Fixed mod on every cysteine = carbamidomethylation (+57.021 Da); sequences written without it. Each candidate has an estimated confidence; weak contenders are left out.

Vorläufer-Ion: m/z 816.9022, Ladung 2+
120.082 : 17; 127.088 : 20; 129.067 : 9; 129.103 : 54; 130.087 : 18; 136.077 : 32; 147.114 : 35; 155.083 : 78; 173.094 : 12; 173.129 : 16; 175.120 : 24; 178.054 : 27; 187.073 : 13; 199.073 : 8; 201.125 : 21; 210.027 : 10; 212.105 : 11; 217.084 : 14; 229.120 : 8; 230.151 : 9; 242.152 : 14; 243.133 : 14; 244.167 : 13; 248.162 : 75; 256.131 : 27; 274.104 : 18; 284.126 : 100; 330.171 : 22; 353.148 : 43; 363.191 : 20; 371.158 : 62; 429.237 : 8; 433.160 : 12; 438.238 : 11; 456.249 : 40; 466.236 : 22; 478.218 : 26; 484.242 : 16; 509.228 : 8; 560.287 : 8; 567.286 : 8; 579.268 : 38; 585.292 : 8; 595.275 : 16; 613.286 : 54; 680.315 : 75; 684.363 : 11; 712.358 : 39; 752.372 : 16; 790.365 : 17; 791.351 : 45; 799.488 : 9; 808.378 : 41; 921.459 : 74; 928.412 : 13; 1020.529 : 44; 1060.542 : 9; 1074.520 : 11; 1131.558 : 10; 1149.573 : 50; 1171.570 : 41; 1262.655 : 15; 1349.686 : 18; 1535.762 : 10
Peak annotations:
- a2, 127.088
- y1-H2O, 129.103
- y1-NH3, 130.087
- y1, 147.114
- b2, 155.083
- internal-SL-CO, 173.129
- internal-GE, 187.073
- internal-ES-H2O, 199.073
- internal-SL, 201.125
- internal-ES, 217.084
- internal-EV, 229.120
- y2-H2O, 230.151
- internal-IQ, 242.152
- internal-LE, 243.133
- y2, 248.162
- a3, 256.131
- internal-GES, 274.104
- b3, 284.126
- internal-ESL, 330.171
- b4-H2O, 353.148
- y3, 363.191
- b4, 371.158
- internal-SLEV, 429.237
- internal-TTDD, 433.160
- a5, 456.249
- b5-H2O, 466.236
- y4, 478.218
- b5, 484.242
- y5, 579.268
- a6, 585.292
- b6-H2O, 595.275
- b6, 613.286
- y6, 680.315
- a7, 684.363
- b7, 712.358
- y7-H2O, 790.365
- y7-NH3, 791.351
- y7, 808.378
- y8, 921.459
- y9, 1020.529
- y10-H2O, 1131.558
- y10, 1149.573
- y11, 1262.655
- y12, 1349.686
- y14, 1535.762
Interpretation: PGESLEVIQTTDDTK, secure, 99%
Formula: C68H113N17O29
Calculated mass: 1631.7890 Da
Mass error: +0.5 ppm
Explained intensity: 83%
Protein match: FYN-binding protein 1 (FYB1, O15117)
Position in protein: 731-745
Taxon: Homo sapiens
Stretches of unproven order: none

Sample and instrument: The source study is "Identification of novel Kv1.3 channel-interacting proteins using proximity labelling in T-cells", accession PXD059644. Species sampled: Homo sapiens. Proximity-labelling proteomics to find proteins interacting with the Kv1.3 potassium channel in Jurkat T cells. TurboID was fused to the N or C terminus of Kv1.3, or to a C-terminal fusion lacking the PDZ-binding motif, and stably expressed. Biotinylated proteins (streptavidin pull-down) and whole-cell proteomes were compared with untransduced control cells (n=3 per group). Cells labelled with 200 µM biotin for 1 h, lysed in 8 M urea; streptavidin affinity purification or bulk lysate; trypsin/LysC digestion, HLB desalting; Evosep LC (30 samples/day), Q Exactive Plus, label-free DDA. Sample details: strain: Jurkat clone E6-1; material: cells; medium: RPMI-1640 with 10% FBS. The digest was prepared with trypsin. The peak lists were processed by MaxQuant, which moves fragments of known charge to their 1+ m/z.